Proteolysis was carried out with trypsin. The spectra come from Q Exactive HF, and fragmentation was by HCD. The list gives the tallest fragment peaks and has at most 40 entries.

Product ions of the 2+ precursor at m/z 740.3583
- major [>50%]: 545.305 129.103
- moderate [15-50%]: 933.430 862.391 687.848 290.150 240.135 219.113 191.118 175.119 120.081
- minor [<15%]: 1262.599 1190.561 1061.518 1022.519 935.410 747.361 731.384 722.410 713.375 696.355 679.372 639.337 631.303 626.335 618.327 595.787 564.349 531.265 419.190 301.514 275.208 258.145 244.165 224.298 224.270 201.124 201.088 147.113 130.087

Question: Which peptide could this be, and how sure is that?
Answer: AFAEKADSDPSSVR
P(correct): 0.99

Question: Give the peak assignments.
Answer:
175.119	y(1)
545.305	y(5)
747.361	y(7)
862.391	y(8)
933.430	y(9)
1061.518	y(10)
531.265	y(10)++
1190.561	y(11)
595.787	y(11)++
631.303	y(12)++
219.113	b(2)
290.150	b(3)
419.190	b(4)
618.327	b(6)
935.410	b(9)
191.118	a(2)
201.088	internal AE
240.135	internal EK-H2O
258.145	internal EK
120.081	immonium F

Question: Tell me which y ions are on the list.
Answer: y1, y5, y7, y8, y9, y10, y11 and y12.

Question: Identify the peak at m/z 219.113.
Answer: The peak at m/z 219.113 comes from b(2), that is, the first 2 residues (AF), charge 1+.